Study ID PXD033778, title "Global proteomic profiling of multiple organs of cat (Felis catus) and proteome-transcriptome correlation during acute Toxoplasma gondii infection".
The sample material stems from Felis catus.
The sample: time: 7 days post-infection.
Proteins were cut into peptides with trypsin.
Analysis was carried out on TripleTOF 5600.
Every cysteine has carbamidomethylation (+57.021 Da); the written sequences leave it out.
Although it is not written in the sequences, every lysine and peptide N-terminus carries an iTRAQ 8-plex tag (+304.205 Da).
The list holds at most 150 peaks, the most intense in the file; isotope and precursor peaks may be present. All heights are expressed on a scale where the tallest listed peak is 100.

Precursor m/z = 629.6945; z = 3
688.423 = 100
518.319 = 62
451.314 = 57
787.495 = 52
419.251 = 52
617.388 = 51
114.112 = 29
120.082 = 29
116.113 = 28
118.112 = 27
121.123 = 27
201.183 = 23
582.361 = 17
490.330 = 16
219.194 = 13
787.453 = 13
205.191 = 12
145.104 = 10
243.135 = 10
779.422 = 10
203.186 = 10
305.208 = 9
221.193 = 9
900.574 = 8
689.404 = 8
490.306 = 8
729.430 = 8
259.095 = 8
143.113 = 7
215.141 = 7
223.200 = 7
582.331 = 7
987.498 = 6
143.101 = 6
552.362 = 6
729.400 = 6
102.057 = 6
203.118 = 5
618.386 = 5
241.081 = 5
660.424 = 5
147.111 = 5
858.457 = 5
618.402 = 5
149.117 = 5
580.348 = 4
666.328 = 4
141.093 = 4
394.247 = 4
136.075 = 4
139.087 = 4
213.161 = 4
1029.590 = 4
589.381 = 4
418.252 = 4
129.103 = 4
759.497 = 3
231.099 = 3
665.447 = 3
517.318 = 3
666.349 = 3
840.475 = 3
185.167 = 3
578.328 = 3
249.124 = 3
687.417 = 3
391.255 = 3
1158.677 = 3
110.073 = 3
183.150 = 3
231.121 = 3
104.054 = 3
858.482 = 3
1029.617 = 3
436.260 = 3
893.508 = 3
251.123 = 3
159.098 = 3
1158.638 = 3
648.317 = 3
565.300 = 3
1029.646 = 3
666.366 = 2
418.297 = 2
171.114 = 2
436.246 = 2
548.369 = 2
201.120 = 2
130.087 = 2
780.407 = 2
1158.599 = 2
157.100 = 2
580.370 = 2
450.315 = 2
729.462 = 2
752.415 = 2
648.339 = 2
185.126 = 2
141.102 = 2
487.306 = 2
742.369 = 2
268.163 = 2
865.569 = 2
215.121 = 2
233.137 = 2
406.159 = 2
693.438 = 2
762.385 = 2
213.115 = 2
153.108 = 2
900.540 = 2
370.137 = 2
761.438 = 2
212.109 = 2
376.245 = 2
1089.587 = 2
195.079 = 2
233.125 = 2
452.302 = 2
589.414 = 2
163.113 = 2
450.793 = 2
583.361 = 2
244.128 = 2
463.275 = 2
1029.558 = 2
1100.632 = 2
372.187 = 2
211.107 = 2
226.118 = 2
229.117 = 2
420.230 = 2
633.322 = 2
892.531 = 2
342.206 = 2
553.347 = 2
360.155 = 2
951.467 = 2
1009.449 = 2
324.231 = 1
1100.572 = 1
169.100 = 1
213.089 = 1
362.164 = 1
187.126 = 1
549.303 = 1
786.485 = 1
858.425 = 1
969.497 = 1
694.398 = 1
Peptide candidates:
1. NVVAVLEEFMK (99%)
Mods: only the fixed ones
Chemical formula: C72[13C]14H143N19[15N]2O23S
Share of listed intensity explained: 57%
Bond coverage: 10 of 10
Precursor neutral mass: 1886.062 Da
Annotated peaks: 451.314 [y1], 582.361 [y2], 729.430 [y3], 858.457 [y4], 987.498 [y5], 1100.572 [y6], 419.251 [b1], 518.319 [b2], 617.388 [b3], 688.423 [b4], 787.495 [b5], 900.574 [b6], 1029.617 [b7], 1158.677 [b8], 969.497 [y5-H2O], 391.255 [a1], 490.330 [a2], 759.497 [a5], 213.161 [internal VL], 243.135 [internal LE], 406.159 [internal EEF], 104.054 [Imm-M], 305.208 [tag ion], 114.112 [reporter], 116.113 [reporter], 118.112 [reporter], 121.123 [reporter], 583.361 [y2 isotope], 618.386 [b3 isotope]